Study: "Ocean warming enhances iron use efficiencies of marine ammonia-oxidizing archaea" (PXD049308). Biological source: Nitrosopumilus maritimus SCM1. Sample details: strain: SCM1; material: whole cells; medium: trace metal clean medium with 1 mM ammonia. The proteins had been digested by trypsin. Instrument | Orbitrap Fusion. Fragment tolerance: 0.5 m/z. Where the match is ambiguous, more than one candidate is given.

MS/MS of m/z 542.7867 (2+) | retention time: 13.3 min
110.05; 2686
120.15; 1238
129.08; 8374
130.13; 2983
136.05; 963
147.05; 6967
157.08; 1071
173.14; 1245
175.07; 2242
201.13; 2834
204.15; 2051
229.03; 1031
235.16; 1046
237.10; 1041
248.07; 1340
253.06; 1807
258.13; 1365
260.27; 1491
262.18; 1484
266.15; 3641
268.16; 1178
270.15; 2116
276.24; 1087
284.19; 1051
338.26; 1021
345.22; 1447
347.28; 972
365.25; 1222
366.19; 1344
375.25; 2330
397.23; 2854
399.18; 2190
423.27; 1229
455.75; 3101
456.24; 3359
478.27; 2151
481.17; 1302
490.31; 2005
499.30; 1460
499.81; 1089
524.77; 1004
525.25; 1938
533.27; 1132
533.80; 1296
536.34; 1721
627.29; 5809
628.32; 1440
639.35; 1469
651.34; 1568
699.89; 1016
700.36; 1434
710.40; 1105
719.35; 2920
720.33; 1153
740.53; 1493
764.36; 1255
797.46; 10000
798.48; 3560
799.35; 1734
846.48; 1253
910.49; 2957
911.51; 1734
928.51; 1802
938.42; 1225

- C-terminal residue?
  Lysine, written K.

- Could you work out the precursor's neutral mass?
  1083.559 Da, obtained as 2 × (m/z − 1.00728).

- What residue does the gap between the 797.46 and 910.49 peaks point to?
  That is a gap of 113.03, so it matches leucine or isoleucine (L/I) (residue mass 113.08).

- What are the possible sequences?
  - SSIGIHDLDK (0.99)

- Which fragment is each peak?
  797.46: y_7
129.08: y_1-H2O
147.05: a_2 or y_1
627.29: y_5
798.48: y_7 iso1
456.24: y_8++
910.49: y_8
110.05: imm H
375.25: y_3
175.07: b_2
399.18: y_7++
270.15: b_3-H2O
490.31: y_4
911.51: y_8 iso1
740.53: y_6
262.18: y_2
499.30: y_9++
345.22: b_4
628.32: y_5 iso1
533.80: p-H2O++
938.42: b_9
710.40: b_7
157.08: b_2-H2O